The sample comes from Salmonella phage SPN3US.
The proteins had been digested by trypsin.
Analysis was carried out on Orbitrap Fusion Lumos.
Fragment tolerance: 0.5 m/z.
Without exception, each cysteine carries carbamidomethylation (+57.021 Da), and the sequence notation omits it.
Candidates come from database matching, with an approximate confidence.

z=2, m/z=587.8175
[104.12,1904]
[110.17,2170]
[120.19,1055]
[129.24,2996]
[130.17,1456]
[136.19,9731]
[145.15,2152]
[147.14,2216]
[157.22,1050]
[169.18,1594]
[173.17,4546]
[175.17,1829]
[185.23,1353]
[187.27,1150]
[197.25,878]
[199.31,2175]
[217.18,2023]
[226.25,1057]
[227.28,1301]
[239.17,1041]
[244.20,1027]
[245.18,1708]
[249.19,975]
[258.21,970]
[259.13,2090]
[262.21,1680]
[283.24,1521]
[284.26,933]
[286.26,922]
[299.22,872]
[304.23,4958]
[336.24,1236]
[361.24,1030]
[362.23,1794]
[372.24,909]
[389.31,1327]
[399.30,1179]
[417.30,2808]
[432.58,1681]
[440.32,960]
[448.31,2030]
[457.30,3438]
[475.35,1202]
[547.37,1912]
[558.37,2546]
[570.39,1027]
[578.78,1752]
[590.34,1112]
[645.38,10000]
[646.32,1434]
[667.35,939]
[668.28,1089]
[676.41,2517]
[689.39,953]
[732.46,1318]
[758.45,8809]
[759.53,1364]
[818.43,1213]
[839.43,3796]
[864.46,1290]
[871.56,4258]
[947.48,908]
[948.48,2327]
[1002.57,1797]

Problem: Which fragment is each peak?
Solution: 175.17 y1 +R, 457.30 y4 +PQG, 558.37 y5 +T, 645.38 y6 +S, 758.45 y7 +L, 871.56 y8 +L, 1002.57 y9 +M, 173.17 b2 +TA, 304.23 b3 +M, 417.30 b4 +L, 440.32 y4-NH3, 286.26 b3-H2O, 399.30 b4-H2O, 145.15 a2, 389.31 a4, 578.78 prec-H2O++, 104.12 imm(M), 646.32 y6 isotope, 759.53 y7 isotope

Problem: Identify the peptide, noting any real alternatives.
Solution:
1. TAMLLSTPQGR | 0.99

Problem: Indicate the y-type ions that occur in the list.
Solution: y1, y4, y5, y6, y7, y8 and y9.

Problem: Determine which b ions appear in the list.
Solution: b2, b3 and b4.

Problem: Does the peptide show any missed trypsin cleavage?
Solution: No, none.

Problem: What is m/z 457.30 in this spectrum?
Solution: m/z 457.30 = y4; the last 4 residues (PQGR), charge 1+.